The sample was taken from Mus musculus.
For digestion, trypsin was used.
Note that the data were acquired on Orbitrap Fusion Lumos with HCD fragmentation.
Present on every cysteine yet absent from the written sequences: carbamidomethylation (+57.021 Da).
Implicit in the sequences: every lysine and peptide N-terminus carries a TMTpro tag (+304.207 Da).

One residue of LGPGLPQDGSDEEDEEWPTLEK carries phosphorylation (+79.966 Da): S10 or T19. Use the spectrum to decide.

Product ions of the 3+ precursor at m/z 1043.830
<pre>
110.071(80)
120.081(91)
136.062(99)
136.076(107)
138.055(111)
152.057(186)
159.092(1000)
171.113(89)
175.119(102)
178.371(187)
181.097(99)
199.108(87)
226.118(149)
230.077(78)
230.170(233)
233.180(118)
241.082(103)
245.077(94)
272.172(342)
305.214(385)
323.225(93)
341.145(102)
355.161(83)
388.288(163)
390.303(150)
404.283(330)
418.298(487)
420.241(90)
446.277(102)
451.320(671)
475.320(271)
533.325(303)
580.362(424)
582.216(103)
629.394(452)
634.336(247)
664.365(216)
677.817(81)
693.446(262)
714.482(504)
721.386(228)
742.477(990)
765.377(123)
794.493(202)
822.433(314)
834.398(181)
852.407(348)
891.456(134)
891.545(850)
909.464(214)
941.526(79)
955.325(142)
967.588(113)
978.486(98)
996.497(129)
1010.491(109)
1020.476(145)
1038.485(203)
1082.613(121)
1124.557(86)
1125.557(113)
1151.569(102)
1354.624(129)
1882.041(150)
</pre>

S10 is the modified position, so the peptide reads LGPGLPQDGS(+79.97)DEEDEEWPTLEK. The signal assigned to y5²⁺ at 446.277, y4 at 794.493 and y5 at 891.545 is compatible with S10 and not with T19.

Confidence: 0.99
Marked peaks:
451.320 → y1
580.362 → y2
693.446 → y3
794.493 → y4
891.545 → y5
446.277 → y5²⁺
418.298 → b1
475.320 → b2
629.394 → b4
742.477 → b5
967.588 → b7
1082.613 → b8
390.303 → a1
714.482 → a5
171.113 → internal-GL
181.097 → internal-PT-H2O
199.108 → internal-PT
226.118 → internal-PQ
245.077 → internal-DE
341.145 → internal-PQD
159.092 → W immonium
305.214 → tag ion